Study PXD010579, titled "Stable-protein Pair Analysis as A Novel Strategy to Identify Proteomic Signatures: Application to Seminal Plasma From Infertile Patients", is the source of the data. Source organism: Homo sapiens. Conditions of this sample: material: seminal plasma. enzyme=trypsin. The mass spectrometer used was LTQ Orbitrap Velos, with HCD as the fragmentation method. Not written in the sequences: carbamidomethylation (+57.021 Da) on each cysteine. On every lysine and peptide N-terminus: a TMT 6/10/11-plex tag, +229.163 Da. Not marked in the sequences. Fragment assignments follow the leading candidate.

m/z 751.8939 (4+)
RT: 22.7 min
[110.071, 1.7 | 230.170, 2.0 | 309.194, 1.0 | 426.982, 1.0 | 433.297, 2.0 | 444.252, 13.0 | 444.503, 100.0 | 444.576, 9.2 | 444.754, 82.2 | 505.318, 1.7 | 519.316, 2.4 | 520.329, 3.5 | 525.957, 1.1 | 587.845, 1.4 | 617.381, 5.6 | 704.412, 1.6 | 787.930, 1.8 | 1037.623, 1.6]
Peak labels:
ion	m/z
imm H	110.07
intact tag	230.17
y4++	309.19
y2+	433.30
b6++	519.32
y3+	520.33
b7++	587.85
y4+	617.38
y5+	704.41
b11++	787.93
b6+	1037.62
Rank 1: KGGQAHHGTQNPSQDQGNSPSGK, very likely, 90%
PTMs: only the fixed ones
Theoretical neutral mass: 3003.5479 Da
Cleavages seen: 7 of 22
From protein: Semenogelin-2 (SEMG2, Q02383)
Protein positions: 131-153
Organism: Homo sapiens
Order taken from the database: K1-H6, G8-N11, P12-N18, G22-K23